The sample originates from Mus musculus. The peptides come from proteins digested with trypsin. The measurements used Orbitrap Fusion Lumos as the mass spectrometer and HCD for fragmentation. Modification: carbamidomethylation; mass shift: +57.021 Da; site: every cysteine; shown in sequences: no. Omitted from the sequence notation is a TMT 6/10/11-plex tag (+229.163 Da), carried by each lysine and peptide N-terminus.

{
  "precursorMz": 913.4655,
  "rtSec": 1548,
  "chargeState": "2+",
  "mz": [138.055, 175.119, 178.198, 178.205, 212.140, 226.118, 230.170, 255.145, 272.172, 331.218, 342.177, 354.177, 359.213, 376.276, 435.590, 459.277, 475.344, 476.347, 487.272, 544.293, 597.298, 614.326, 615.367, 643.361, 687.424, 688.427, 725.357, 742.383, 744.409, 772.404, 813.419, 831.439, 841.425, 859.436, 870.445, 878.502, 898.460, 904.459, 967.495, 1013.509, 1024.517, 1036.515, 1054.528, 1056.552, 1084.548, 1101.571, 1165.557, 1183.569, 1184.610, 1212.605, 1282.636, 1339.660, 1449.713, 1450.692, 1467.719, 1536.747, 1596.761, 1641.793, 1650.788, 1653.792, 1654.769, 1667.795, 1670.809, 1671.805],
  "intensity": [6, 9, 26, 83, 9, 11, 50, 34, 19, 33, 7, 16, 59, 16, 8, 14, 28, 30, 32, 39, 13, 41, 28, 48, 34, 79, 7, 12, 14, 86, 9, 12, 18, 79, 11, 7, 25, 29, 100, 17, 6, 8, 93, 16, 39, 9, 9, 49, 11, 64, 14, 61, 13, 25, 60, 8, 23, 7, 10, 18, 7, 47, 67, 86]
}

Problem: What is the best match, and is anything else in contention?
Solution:
1) EQGVESPGAQPASSPR, probability 0.99

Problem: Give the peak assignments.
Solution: 175.119 -> y1, 226.118 -> int(QP), 230.170 -> cleaved tag, 255.145 -> y2-NH3, 272.172 -> y2, 331.218 -> a1, 342.177 -> y3-NH3, 354.177 -> int(PGAQ), 359.213 -> b1, 459.277 -> a2, 487.272 -> b2, 544.293 -> b3, 597.298 -> y6-NH3, 614.326 -> y6, 615.367 -> a4, 643.361 -> b4, 725.357 -> y7-NH3, 742.383 -> y7, 744.409 -> a5, 772.404 -> b5, 813.419 -> y8, 831.439 -> a6, 841.425 -> b6-H2O, 859.436 -> b6, 870.445 -> y9, 904.459 -> precursor-H2O++, 967.495 -> y10, 1013.509 -> b8, 1036.515 -> y11-H2O, 1054.528 -> y11, 1056.552 -> a9, 1084.548 -> b9, 1165.557 -> y12-H2O, 1183.569 -> y12, 1184.610 -> a10, 1212.605 -> b10, 1282.636 -> y13, 1339.660 -> y14, 1449.713 -> b13-H2O, 1450.692 -> b13-NH3, 1467.719 -> b13, 1536.747 -> b14-H2O

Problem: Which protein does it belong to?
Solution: Alpha-taxilin (Txlna, Q6PAM1), residues 510 to 525.

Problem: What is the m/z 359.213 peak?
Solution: Peak m/z 359.213 -> b1: the first residue (E), charge 1+.

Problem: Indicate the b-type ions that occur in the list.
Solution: b1, b2, b3, b4, b5, b6, b8, b9, b10 and b13.